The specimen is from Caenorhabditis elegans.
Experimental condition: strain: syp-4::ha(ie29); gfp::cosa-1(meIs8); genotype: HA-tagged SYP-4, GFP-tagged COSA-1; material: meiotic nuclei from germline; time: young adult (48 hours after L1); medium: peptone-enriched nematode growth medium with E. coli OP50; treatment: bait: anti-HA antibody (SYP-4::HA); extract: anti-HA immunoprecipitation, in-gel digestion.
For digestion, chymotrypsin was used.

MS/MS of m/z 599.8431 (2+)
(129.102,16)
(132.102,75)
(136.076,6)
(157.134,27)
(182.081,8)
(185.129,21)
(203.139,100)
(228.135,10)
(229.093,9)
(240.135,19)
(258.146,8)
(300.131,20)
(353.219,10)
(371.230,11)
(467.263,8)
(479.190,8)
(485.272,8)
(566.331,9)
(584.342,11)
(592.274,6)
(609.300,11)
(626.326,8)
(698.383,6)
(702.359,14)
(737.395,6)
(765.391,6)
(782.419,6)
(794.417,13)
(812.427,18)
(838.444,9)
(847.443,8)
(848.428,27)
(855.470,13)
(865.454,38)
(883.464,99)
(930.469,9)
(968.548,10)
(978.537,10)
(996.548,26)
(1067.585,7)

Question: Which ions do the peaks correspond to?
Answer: 132.10 = y1 | 203.14 = y2 | 258.15 = b2 | 371.23 = b3 | 485.27 = b4 | 584.34 = b5 | 698.38 = b6 | 812.43 = b8 | 883.46 = b9 | 996.55 = b10 | 1067.59 = b11 | 185.13 = y2-H2O | 240.14 = b2-H2O | 353.22 = b3-H2O | 467.26 = b4-H2O | 566.33 = b5-H2O | 737.40 = b7-H2O | 794.42 = b8-H2O | 865.45 = b9-H2O | 978.54 = b10-H2O | 855.47 = a9 | 968.55 = a10 | 228.14 = int LN | 229.09 = int NGG | 300.13 = int NGGA

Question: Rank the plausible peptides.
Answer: EKLNVNGGAIAL (prob. 99%)

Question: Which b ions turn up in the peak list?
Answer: b2, b3, b4, b5, b6, b8, b9, b10 and b11.